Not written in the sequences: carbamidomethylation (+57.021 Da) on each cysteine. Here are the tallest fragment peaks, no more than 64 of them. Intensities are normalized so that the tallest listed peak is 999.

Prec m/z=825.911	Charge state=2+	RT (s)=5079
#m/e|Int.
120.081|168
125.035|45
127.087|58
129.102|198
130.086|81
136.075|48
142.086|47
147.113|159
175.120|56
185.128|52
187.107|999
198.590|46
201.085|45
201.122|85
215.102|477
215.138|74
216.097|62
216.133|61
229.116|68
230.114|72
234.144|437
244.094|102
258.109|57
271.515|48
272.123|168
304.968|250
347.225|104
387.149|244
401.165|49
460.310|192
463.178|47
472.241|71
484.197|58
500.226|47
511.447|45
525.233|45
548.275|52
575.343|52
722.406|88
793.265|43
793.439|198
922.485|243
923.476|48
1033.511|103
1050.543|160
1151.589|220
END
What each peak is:
147.113  y1 +K
234.144  y2 +S
347.225  y3 +I
460.310  y4 +L
575.343  y5 +D
722.406  y6 +F
793.439  y7 +A
922.485  y8 +E
1050.543  y9 +Q
1151.589  y10 +T
215.102  b2 +DV
272.123  b3 +G
387.149  b4 +D
129.102  y1-18
130.086  y1-17
216.133  y2-18
1033.511  y9-17
187.107  a2
201.085  internal EA
201.122  internal IS
215.138  internal LT
229.116  internal DL
230.114  internal TQ
258.109  internal QE
463.178  internal EAFD
472.241  internal LTQE
120.081  F immonium
Candidate: DVGDLTQEAFDLISK
How sure: confident
Modified residues: none; Calculated monoisotopic mass: 1649.8148 Da; Matched intensity: 80%; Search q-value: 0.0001; Protein: Geminin (Gmnn, O88513); Protein positions: 74-88; Organism: Mus musculus

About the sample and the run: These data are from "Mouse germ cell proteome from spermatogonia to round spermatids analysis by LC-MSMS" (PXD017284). Sample: Mus musculus. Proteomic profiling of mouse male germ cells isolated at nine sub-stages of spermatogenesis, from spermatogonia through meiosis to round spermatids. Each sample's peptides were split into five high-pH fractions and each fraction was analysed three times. Recorded for this sample: material: male germ cells; fraction: fraction 2. Protease used: trypsin. MS/MS on Q Exactive HF, fragmentation by HCD.